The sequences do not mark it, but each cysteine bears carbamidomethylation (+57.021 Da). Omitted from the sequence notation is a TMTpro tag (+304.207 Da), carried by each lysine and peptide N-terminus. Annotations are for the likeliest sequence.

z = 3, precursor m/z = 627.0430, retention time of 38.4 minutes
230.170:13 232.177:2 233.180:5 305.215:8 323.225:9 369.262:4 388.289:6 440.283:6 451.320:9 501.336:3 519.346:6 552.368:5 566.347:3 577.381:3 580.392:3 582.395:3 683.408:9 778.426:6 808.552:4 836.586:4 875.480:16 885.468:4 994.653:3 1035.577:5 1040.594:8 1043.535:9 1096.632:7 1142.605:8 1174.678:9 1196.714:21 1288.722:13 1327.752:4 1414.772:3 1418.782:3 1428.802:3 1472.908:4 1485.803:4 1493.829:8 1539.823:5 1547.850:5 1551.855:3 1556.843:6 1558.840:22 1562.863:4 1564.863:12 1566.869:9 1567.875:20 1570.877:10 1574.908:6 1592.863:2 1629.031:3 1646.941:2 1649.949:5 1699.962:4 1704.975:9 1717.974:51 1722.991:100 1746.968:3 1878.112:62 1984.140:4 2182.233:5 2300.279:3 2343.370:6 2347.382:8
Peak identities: 451.320 [y1 +K] | 552.368 [y2 +T] | 683.408 [y3 +M] | 885.468 [y5 +SD] | 1043.535 [y7 +GT] | 1142.605 [y8 +V] | 369.262 [b1(2+) +K] | 836.586 [b2 +V] | 994.653 [b4 +GT] | 1196.714 [b6 +SD] | 1327.752 [b7 +M] | 1428.802 [b8 +T] | 305.215 [whole tag]
Peptide matches:
- KVGTSDMTK | highly likely, 90%
Elemental formula: C63[13C]21H146N14[15N]6O24S
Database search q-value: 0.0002
Source protein: Cation-independent mannose-6-phosphate receptor (Igf2r, G3V824)
Protein's organism: Rattus norvegicus
Stretches of unproven order: G3-T4, S5-D6

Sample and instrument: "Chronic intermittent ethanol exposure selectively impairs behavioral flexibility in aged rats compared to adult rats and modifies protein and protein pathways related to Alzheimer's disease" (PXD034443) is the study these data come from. The sample material stems from Rattus norvegicus. Hippocampus homogenized in 8 M urea/HEPES by sonication, reduced with TCEP, alkylated with iodoacetamide, trypsin digested; TMTpro labelled, fractionated, phosphopeptides enriched for phospho runs; analysed on Q Exactive HF. Experimental condition: material: hippocampus; time: young adult (8 weeks old at start); tmt mix: ethanol gavage and water gavage rats; fraction: 13. Protease used: trypsin. The spectra were recorded on Q Exactive HF.